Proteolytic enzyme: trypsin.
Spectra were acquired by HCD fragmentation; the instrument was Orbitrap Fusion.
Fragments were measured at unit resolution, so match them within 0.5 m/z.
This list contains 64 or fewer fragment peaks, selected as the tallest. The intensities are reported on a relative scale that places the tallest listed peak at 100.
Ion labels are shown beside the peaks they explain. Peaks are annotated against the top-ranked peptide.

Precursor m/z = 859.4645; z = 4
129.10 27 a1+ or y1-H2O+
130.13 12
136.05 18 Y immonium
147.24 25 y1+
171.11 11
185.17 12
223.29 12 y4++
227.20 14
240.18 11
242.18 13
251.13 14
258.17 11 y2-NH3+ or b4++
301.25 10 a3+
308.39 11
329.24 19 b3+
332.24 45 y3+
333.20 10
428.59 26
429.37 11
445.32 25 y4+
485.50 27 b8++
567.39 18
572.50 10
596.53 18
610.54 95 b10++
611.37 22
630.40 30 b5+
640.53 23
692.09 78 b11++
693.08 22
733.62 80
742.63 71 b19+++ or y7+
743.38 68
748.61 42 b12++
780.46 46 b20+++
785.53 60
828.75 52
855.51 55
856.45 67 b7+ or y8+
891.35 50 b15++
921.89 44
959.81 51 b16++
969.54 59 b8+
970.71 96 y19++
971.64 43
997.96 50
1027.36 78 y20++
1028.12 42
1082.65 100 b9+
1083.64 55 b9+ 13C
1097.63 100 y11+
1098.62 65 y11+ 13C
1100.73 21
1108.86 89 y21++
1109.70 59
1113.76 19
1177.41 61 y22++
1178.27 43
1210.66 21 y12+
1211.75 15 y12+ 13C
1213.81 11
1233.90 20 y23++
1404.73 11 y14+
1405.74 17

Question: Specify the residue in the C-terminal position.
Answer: Lysine (K).

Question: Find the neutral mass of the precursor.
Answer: A neutral mass of 3433.829 Da follows from (m/z − 1.00728) × 4.

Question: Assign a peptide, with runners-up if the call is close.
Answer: RGDWDILILHYLGLDHIGHISGPNSPLIGQK [0.98]